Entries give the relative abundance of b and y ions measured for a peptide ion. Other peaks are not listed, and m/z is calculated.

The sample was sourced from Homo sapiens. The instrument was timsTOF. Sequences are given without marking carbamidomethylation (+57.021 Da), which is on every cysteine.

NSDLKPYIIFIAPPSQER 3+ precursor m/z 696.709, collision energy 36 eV
(202.082,731) b2
(308.656,227) y5++
(357.182,715) y6++
(432.220,837) y3
(519.252,374) y4
(522.790,804) b9++
(616.305,601) y5
(713.358,999) y6
(765.919,966) y13++
(784.395,114) y7
(897.479,382) y8
(931.488,235) b8
(1044.547,203) y9
(1044.572,634) b9
(1157.631,309) y10
(1191.641,73) b10

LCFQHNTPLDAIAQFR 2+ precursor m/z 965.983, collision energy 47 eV
(421.190,711) b3
(521.283,700) y4
(549.249,556) b4
(686.308,803) b5
(705.404,113) y6
(800.351,679) b6
(901.398,505) b7
(1030.568,999) y9
(1245.659,711) y11

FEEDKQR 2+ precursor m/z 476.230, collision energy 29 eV
(303.178,152) y2
(431.272,393) y3
(546.299,999) y4
(675.342,455) y5
(804.385,689) y6

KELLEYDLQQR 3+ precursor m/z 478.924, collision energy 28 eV
(303.178,723) y2
(307.181,711) b5++
(371.229,394) b3
(431.236,999) y3
(484.313,658) b4
(544.320,617) y4
(613.356,435) b5
(659.347,646) y5
(776.419,253) b6
(822.410,594) y6
(891.446,300) b7
(951.453,329) y7
(1004.530,182) b8

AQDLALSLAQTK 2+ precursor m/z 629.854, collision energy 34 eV
(315.130,530) b3
(647.372,734) y6
(699.367,102) b7
(760.456,367) y7
(831.493,357) y8
(944.578,999) y9
(1059.604,591) y10

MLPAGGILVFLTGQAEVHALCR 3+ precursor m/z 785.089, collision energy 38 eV
(378.203,893) y6++
(448.234,964) y3
(519.271,999) y4
(527.265,716) b6
(656.330,80) y5
(755.398,310) y6
(800.917,822) y14++
(1006.541,752) y19++
(1140.558,566) y10

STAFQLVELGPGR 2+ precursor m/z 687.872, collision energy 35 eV
(260.124,190) b3
(329.193,429) y3
(386.215,564) y4
(407.193,294) b4
(499.299,527) y5
(535.251,490) b5
(628.341,576) y6
(648.335,300) b6
(727.410,423) y7
(747.404,172) b7
(840.494,999) y8
(876.446,165) b8
(968.552,374) y9
(989.530,349) b9
(1115.621,116) y10
(1186.658,276) y11

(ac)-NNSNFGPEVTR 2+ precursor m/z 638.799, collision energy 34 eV
(375.235,247) y3
(619.247,999) b5
(658.352,208) y6
(805.420,707) y7
(902.364,185) b8
(1006.495,241) y9

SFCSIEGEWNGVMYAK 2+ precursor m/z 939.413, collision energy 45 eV
(235.108,999) b2
(395.138,551) b3
(482.170,284) b4
(512.254,577) y4
(595.254,680) b5
(611.322,758) y5
(668.344,637) y6
(724.297,534) b6
(782.387,456) y7

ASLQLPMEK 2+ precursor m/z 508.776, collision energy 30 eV
(400.219,384) b4
(504.249,999) y4
(513.303,369) b5
(617.333,724) y5
(741.396,666) b7
(745.391,297) y6
(858.475,224) y7

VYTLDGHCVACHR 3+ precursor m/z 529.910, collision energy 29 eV
(470.205,603) y7++
(472.209,585) y3
(543.246,729) y4
(556.230,999) y9++
(612.772,855) y10++
(642.314,198) y5
(663.296,720) y11++
(802.345,540) y6
(996.425,648) y8
(1111.452,306) y9
(1224.536,333) y10

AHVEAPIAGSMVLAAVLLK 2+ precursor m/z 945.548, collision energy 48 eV
(308.172,531) b3
(437.214,916) b4
(508.251,801) b5
(614.424,999) y6
(933.479,583) b10

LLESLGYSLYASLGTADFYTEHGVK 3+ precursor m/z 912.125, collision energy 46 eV
(303.203,470) y3
(356.218,640) b3
(440.262,862) y4
(443.250,623) b4
(548.259,649) y9++
(569.304,717) y5
(583.777,811) y10++
(662.812,563) y12++
(670.352,999) y6
(719.354,393) y13++
(833.415,401) y7
(863.451,316) b8
(936.462,572) y17++
(976.535,546) b9
(980.484,273) y8
(1061.510,299) y19++
(1090.021,512) y20++
(1095.510,504) y9
(1166.548,316) y10
(1267.595,675) y11
(1324.617,521) y12